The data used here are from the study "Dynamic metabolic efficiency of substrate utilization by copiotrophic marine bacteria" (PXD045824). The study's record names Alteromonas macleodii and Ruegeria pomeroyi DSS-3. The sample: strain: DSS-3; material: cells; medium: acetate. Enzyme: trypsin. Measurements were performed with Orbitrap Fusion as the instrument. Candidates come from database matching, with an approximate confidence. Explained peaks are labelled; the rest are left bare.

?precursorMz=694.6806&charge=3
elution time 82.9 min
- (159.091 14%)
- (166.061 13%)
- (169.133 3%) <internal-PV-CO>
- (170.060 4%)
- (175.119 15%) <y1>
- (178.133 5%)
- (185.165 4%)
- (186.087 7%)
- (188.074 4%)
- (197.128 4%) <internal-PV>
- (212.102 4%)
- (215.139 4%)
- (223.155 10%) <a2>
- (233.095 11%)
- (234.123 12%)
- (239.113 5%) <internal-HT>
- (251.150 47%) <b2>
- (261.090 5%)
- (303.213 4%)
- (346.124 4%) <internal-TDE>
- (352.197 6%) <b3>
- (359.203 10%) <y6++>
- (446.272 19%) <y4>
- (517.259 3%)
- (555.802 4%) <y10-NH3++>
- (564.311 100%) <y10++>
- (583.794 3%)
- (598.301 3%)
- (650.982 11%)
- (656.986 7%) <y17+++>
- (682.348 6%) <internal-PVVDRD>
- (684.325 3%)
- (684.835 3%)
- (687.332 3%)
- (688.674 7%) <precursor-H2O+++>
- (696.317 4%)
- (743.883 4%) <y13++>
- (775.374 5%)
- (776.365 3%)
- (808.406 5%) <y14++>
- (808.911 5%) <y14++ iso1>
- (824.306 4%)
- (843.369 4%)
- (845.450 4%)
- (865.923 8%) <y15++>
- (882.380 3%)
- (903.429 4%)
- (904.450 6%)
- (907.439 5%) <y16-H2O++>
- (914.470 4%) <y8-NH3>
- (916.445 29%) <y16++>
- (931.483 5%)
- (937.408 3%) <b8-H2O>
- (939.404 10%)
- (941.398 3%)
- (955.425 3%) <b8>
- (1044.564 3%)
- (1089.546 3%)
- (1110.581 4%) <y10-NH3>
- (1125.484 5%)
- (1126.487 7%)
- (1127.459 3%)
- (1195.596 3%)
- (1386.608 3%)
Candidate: LHTDELMDPVVDRDTGLR [confident]
Mods: none | Molecular formula: C87H144N26O31S | Calculated monoisotopic mass: 2081.0212 Da | Precursor error: -0.6 ppm | Matched intensity: 61% | Backbone bonds with an ion: 9 of 17 | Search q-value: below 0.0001 | Protein match: MaoC family protein/phosphate acetyl/butaryl transferase (SPO0115, Q5LWR7) | Precursor neutral mass: 2081.020 Da | Residues the ladder does not order: L6-D8, P9-D12, R13-D14, T15-L17